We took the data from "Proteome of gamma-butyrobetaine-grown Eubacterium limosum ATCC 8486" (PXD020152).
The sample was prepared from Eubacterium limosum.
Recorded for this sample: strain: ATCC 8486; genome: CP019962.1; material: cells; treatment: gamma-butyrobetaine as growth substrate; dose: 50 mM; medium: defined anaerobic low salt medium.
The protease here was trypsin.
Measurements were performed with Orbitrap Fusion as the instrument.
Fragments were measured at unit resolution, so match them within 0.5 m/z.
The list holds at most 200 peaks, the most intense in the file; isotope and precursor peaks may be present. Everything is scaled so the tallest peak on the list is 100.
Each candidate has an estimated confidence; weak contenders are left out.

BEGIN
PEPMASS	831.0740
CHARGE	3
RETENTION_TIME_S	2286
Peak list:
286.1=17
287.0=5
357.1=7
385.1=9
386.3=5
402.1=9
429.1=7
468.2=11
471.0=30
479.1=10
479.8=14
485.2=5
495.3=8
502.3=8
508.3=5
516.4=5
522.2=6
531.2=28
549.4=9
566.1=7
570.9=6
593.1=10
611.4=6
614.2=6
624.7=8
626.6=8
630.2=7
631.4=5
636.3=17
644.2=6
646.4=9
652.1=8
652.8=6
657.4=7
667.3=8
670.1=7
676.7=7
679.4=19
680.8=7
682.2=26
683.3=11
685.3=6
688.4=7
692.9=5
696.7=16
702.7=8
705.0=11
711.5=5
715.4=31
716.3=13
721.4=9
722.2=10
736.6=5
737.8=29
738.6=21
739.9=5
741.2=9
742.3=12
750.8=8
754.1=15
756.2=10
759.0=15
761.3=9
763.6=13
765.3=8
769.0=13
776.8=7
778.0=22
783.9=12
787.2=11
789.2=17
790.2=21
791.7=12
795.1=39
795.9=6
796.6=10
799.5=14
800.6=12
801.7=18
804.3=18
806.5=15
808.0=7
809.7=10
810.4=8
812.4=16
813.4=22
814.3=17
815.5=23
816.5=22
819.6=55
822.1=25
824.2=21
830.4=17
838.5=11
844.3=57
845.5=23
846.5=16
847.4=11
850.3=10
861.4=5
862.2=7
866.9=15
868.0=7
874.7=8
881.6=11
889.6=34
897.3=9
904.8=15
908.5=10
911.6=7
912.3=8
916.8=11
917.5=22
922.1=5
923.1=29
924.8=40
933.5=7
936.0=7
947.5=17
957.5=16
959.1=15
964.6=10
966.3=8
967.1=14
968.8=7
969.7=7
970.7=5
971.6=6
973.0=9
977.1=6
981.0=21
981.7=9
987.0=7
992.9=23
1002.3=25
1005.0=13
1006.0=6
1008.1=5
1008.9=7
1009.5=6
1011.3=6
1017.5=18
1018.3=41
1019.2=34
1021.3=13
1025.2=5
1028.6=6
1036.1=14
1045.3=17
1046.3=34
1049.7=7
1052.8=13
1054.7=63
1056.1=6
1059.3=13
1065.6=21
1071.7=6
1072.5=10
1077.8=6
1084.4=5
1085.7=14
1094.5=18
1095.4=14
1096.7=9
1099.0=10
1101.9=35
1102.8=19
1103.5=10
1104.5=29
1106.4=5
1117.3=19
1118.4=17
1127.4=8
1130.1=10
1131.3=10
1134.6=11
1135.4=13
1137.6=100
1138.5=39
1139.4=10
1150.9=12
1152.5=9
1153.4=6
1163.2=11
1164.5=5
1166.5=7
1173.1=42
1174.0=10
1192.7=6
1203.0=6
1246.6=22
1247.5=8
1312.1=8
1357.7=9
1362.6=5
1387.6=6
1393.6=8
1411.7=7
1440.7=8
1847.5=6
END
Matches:
#1 DGIVC(cam)TEGWVESSNIEALELAAK - good, 90%
PTMs: carbamidomethylation on C5; Elemental formula: C107H171N27O39S; Share of listed intensity explained: 22%; Bonds covered: 15 of 22; Protein match: 1-(5-phosphoribosyl)-5-[(5-phosphoribosylamino)methylideneamino] imidazole-4-carboxamide isomerase (hisA, A0ABT5US75); Observed mass: 2490.200 Da
Fragment assignments: y4 402.1, y5 531.2, y6 644.2, y7 715.4, y8 844.3, y9 957.5, y20++ 1103.5, b3 286.1, b4 385.1, b9 1018.3, b10 1117.3, b11 1246.6, b12++ 667.3, b15++ 824.2, b17++ 924.8, b18++ 981.0, b20++ 1101.9, b21++ 1137.6, b22++ 1173.1, y7 M+1 716.3, y8 M+1 845.5, b10 M+1 1118.4, b11 M+1 1247.5